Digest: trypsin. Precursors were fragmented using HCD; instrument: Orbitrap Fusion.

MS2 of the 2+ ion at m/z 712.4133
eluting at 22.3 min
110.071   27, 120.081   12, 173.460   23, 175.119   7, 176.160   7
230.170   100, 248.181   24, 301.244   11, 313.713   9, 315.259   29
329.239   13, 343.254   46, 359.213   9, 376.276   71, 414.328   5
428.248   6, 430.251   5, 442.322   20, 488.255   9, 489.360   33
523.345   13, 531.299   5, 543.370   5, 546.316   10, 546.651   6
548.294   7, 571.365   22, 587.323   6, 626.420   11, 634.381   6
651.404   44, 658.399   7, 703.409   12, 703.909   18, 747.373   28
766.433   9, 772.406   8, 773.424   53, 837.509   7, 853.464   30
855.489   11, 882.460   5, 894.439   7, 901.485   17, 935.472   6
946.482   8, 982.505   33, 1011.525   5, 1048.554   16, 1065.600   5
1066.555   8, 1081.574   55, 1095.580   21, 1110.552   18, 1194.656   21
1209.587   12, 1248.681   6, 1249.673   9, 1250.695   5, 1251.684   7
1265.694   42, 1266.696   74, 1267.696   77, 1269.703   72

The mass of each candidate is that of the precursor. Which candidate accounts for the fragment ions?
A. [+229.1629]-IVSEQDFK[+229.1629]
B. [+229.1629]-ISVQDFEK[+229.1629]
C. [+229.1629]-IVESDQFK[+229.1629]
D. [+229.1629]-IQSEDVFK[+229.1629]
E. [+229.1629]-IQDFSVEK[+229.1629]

Choice C ([+229.1629]-IVESDQFK[+229.1629]).

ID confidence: 99%
Fragment matches: immonium F = 120.081; whole tag = 230.170; a1 = 315.259; b1 = 343.254; y1 = 376.276; a2 = 414.328; b2 = 442.322; y2 = 523.345; a3 = 543.370; b3 = 571.365; y3-NH3 = 634.381; y3 = 651.404; b4 = 658.399; p-H2O++ = 703.409; p-H2O++ isotope = 703.909; y4 = 766.433; b5 = 773.424; y5 = 853.464; b6 = 901.485; y6 = 982.505; b7 = 1048.554; y7 = 1081.574
Likely also present: [+229.1629]-EATTDFTVDSRPLTQVGGDHIK[+229.1629], 4+, precursor 712.13. Ions: b2 = 430.251; y2 = 489.360; b3 = 531.299; y3 = 626.420; b5 = 747.373; y6 = 855.489; b6 = 894.439; b9 = 1209.587